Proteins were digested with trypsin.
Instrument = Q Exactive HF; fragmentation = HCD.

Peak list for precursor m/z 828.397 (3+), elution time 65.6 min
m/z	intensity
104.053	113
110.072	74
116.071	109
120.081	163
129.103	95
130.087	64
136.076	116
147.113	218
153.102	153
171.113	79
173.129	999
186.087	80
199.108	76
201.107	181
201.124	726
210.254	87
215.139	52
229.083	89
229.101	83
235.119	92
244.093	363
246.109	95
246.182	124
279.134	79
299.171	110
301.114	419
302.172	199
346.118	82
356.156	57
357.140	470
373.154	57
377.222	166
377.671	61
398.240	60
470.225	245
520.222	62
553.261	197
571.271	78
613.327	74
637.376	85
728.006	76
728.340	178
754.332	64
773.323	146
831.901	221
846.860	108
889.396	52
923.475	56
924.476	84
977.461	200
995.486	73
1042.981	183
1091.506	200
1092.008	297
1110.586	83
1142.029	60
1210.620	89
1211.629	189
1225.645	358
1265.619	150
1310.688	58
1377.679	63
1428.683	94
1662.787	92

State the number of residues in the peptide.
A total of 22 residues.

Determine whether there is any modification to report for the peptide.
Yes, the peptide bears oxidation on M5.

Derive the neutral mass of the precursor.
2482.169 Da, obtained as 3 × (m/z − 1.00728).

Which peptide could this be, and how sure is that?
SITPM(ox)GAFPHYGNVNEDFIMVK - very high, 99%

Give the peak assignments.
104.053 imm M | 110.072 imm H | 120.081 imm F | 129.103 y(1)-H2O | 130.087 y(1)-NH3 | 136.076 imm Y | 147.113 y(1) | 171.113 internal TP-CO | 173.129 a(2) | 199.108 internal TP | 201.124 b(2) | 215.139 internal IT | 235.119 internal PH | 244.093 internal NE | 246.182 y(2) | 302.172 b(3) | 373.154 internal PM(ox)GA | 377.222 y(3) | 520.222 internal PM(ox)GAF | 637.376 y(5) | 728.006 y(19)(3+) | 728.340 y(19)(3+) iso1 | 831.901 y(14)(2+) | 995.486 y(8) | 1042.981 y(18)(2+) | 1091.506 y(19)(2+) | 1092.008 y(19)(2+) iso1 | 1142.029 y(20)(2+) | 1265.619 y(11) | 1428.683 y(12) | 1662.787 y(14)